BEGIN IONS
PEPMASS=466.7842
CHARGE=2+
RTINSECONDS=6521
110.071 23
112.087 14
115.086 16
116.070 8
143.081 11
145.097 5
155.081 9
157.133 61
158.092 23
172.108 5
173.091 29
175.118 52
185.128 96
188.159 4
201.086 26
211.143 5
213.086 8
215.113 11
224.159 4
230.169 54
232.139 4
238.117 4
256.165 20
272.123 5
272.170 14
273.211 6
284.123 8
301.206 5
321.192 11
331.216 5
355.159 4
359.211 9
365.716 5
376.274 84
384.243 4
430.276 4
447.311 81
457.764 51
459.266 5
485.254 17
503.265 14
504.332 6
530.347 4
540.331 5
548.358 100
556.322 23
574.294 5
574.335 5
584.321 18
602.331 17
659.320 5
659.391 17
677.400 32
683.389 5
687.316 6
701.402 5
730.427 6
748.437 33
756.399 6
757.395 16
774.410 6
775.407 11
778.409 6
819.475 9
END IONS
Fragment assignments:
int AA-CO: 115.09
int AA: 143.08
int TA-CO: 145.10
int TA-H2O: 155.08
a2: 157.13
int TA: 173.09
b2: 185.13
int AE: 201.09
whole tag: 230.17
b3: 256.17
int AAE: 272.12
y5-H2O^2+: 365.72
y1: 376.27
y2: 447.31
y3-H2O: 530.35
y3: 548.36
y4-H2O: 659.39
y4: 677.40
y5-H2O: 730.43
y5: 748.44
y6: 819.48
ID: LAAETAK(tmt), 99%
Elemental formula: C38[13C]4H74N9[15N]O13
Precursor mass error: -0.3 ppm
Backbone bonds with an ion: 6 of 6
Protein match: Uncharacterized protein (CHLRE_02g145850v5, A8J0X0)
Residues: 167-173
Organism: Chlamydomonas reinhardtii
Residues the ladder does not order: none

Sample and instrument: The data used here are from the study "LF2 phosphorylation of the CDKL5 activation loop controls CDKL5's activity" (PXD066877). organism=Chlamydomonas reinhardtii. The study asks how the kinase CDKL5 (LF5) is activated by LF2 and how its loss changes cilia in Chlamydomonas. Purified flagella from wild type and lf5 mutant cells, along with CDKL5 mutant and rescued strains, were compared by TMT-labelled proteomics and phosphoproteomics. Each run holds a TMT mix of several strains. Flagella proteins separated by SDS-PAGE, in-gel trypsin digestion, TMT 6-plex labelling, high-pH reversed-phase fractionation (8 fractions) or Fe-NTA phosphopeptide enrichment; nanoLC C18 on Q Exactive Plus or Orbitrap Fusion. Sample conditions: method: TMT 6-plex, Q Exactive Plus. Proteolysis: trypsin. How were the ions fragmented? By HCD.